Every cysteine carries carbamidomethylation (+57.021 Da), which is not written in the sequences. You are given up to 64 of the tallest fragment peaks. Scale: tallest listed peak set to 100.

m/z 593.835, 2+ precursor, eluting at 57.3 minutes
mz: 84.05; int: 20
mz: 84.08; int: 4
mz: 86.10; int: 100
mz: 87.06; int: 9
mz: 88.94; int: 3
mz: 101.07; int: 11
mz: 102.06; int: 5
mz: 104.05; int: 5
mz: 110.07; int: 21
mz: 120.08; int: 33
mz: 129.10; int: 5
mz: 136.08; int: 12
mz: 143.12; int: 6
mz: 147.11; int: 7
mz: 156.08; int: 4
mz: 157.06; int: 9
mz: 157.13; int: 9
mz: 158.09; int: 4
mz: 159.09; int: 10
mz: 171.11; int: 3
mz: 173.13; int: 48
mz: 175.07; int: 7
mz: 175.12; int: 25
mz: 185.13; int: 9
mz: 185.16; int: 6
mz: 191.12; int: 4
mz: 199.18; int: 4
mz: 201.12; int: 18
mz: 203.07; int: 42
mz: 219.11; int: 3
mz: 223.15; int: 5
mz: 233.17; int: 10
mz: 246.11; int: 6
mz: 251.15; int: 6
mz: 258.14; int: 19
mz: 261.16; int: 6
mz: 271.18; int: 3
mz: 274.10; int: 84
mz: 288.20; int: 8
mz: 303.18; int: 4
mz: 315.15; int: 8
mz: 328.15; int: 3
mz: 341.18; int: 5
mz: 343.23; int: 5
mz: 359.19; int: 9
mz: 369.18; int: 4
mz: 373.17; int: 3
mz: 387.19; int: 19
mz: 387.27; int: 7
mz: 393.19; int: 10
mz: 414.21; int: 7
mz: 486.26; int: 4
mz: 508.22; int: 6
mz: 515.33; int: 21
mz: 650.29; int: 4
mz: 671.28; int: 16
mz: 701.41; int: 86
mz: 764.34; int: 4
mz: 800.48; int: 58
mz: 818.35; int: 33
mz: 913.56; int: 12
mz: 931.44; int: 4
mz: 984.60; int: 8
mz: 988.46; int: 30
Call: SDALVWQVIR - near certain
Molecular formula: C54H87N15O15 | Matched intensity: 60% | Bond coverage: 8 of 9 | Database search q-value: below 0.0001 | Precursor neutral mass: 1185.655 Da
Fragment assignments:
L/I immonium: 86.10
y5: 701.41
b3: 274.10
y6: 800.48
b2: 203.07
y1: 175.12
y4: 515.33
Q-NH3 immonium: 84.05
b4: 387.19
y7: 913.56
Q immonium: 101.07
W immonium: 159.09
int. AL-CO: 157.13
a4: 359.19
int. AL: 185.13
y2: 288.20
y8: 984.60
int. WQ: 315.15
a2: 175.07
y3: 387.27
int. VWQ: 414.21
a3: 246.11
y1-NH3: 158.09
b4-H2O: 369.18
b5: 486.26
y2-NH3: 271.18
Probable second peptide in the scan: SLGLFYDMSR (2+), giving b2 201.12, b3 258.14, y3 393.19, y4 508.22, y5 671.28, y6 818.35, y7 931.44, y8 988.46

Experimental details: Protease for the digest: trypsin. Fragmentation was done with HCD.